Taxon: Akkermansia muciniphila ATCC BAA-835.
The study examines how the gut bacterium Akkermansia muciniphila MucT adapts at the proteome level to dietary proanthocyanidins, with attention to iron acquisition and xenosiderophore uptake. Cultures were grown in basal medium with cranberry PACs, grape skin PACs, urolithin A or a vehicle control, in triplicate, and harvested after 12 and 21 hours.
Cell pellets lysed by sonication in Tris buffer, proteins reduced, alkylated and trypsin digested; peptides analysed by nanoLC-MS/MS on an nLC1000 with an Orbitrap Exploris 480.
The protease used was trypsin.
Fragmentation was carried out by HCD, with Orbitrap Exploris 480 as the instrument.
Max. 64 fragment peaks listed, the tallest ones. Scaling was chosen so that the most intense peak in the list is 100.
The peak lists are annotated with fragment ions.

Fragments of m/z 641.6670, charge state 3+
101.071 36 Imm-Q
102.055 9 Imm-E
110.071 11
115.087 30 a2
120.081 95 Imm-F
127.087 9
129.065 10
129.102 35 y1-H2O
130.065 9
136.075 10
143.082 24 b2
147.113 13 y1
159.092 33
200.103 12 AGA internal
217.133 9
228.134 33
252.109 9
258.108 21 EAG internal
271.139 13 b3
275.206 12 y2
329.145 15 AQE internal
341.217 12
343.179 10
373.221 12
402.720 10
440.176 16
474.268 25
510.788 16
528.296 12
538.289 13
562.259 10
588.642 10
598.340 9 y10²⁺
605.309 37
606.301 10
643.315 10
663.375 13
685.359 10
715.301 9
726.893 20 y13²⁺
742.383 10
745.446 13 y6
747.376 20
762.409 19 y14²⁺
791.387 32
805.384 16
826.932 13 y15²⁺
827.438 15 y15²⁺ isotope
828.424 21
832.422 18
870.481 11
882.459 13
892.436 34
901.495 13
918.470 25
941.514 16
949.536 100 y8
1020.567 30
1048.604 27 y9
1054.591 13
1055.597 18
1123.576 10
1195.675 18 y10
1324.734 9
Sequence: AAQEAGAEFVGFEDLIKK
Reliability: 99%
Monoisotopic mass: 1921.9785 Da
Error: +0.3 ppm
Explained intensity: 45%
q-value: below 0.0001
From protein: Large ribosomal subunit protein uL1 (rplA, B2UQY5)
Organism: Akkermansia muciniphila